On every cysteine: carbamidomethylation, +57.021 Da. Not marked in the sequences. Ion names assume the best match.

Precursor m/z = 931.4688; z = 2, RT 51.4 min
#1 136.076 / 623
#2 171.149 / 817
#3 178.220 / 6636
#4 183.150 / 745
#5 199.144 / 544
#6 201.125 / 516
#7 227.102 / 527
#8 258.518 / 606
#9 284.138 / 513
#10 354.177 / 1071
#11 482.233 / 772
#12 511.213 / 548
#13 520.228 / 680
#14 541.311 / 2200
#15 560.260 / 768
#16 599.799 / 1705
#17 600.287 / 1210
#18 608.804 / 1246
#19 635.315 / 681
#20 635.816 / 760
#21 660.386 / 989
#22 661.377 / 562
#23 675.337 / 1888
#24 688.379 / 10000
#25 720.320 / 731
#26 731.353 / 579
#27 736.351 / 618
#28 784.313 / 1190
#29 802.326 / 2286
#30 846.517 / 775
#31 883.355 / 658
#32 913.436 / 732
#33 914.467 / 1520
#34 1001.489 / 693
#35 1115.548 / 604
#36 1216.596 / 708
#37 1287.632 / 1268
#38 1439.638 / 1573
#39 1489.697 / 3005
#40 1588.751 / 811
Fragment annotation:
b5	541.311
b6 +F	688.379
b8 +PE	914.467
b9 +S	1001.489
b10 +N	1115.548
b11 +T	1216.596
b11++	608.804
b12 +A	1287.632
b14 +SD	1489.697
b15 +V	1588.751
b11-H2O++	599.799
b11-NH3++	600.287
b12-H2O++	635.315
b12-NH3++	635.816
b14-H2O++	736.351
a6	660.386
internal-VV-CO	171.149
internal-VV	199.144
internal-PE	227.102
Best hit: RAEALFPESNTASDVVVG
Estimated probability: 0.99
Molecular formula: C80H128N22O29; Monoisotopic mass: 1860.9218 Da; Mass error: +0.7 ppm; Bond coverage: 9 of 17; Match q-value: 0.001; Measured neutral mass: 1860.923 Da

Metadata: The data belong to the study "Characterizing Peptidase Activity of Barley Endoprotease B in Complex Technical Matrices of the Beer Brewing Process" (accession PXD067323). The study's record names Hordeum vulgare subsp. vulgare and Komagataella phaffii. Digestion: none; peptides measured without protease treatment. The mass spectrometer used was Orbitrap Fusion Lumos, with HCD as the fragmentation method.